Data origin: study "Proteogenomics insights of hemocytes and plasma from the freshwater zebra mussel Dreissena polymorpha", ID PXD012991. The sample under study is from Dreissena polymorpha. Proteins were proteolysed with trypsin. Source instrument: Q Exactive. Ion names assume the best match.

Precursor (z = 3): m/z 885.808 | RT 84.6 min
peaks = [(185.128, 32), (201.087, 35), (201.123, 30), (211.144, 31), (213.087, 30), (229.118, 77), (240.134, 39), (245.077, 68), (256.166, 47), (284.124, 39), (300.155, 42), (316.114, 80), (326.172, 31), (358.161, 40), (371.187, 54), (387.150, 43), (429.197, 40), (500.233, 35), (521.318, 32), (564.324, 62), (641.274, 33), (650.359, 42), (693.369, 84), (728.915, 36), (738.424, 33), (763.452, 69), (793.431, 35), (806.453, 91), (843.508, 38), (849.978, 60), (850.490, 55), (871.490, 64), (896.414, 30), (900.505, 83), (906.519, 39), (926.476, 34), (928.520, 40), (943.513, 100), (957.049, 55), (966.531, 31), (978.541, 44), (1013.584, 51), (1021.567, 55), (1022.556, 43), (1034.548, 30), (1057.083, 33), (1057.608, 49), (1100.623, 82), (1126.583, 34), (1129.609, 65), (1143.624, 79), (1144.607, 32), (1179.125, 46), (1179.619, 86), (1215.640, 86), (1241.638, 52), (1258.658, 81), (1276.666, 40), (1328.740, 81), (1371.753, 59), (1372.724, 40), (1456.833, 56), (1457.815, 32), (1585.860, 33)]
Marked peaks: -
Peptide candidates: unassigned
Observed mass: 2654.402 Da